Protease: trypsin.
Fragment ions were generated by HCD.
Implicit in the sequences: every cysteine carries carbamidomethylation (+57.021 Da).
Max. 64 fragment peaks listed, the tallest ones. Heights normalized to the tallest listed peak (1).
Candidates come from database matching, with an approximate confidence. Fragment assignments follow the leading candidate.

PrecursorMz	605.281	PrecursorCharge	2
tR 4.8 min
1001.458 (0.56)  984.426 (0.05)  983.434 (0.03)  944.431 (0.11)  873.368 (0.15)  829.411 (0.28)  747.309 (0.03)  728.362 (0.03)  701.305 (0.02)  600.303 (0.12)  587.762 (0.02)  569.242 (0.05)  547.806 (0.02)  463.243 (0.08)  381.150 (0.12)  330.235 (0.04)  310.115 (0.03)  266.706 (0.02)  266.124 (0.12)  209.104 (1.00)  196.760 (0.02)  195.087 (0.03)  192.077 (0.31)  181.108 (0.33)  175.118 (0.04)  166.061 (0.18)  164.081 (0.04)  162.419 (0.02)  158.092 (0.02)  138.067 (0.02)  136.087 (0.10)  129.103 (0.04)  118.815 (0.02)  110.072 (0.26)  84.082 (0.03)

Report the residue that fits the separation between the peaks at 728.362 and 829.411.
Peak-to-peak difference 101.049; matches threonine (T), residue mass 101.048.

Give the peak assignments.
mz,ion
84.08,Imm-K-NH3
110.07,Imm-H
129.10,y1-H2O+
181.11,a2+
195.09,int. HG
209.10,b2+
266.12,b3+
310.12,int. HGD
381.15,b4+
463.24,y3+
600.30,y4+
728.36,y5+
747.31,b7+
829.41,y6+
944.43,y7+
983.43,y8-H2O+
984.43,y8-NH3+
1001.46,y8+

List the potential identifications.
AHGDTQHCRK
How sure: 99%
Alternative assignments: n/a